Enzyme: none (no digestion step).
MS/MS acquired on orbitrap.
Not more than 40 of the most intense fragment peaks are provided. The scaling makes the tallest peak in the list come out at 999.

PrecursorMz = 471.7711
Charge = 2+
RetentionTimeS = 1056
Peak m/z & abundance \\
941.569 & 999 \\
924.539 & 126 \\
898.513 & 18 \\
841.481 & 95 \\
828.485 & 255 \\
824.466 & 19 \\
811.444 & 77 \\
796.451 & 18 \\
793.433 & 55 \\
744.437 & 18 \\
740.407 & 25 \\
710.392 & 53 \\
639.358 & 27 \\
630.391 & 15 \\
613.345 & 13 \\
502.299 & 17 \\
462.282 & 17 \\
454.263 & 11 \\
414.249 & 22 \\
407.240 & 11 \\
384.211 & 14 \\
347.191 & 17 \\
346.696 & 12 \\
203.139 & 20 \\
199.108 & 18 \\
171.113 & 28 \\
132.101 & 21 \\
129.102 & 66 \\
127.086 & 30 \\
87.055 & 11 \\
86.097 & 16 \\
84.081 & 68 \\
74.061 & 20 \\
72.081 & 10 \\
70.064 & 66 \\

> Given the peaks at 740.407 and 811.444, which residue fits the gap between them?
Delta = 71.037; match: alanine (A) (residue mass 71.037).

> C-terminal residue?
Residue: leucine or isoleucine (L/I).

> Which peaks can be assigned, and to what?
m/z 132.101: y(1)
m/z 203.139: y(2)
m/z 502.299: y(5)
m/z 630.391: y(6)
m/z 744.437: y(7)
m/z 841.481: y(8)
m/z 199.108: b(2)
m/z 740.407: b(7)
m/z 811.444: b(8)
m/z 824.466: y(8)-NH3
m/z 793.433: b(8)-H2O
m/z 74.061: a(1)
m/z 171.113: a(2)
m/z 639.358: int. PNKGNK
m/z 70.064: immonium P
m/z 84.081: immonium K-NH3
m/z 86.097: immonium L/I
m/z 87.055: immonium N

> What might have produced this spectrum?
TPNKGNKAL [99%]

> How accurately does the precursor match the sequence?
The calculated value is m/z 471.7720, and the resulting error is -1.9 ppm.

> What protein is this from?
Transcription factor MafG (MAFG, O15525), residues 3 to 11.

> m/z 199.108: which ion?
m/z 199.108: b(2), the first 2 residues (TP), charge 1+.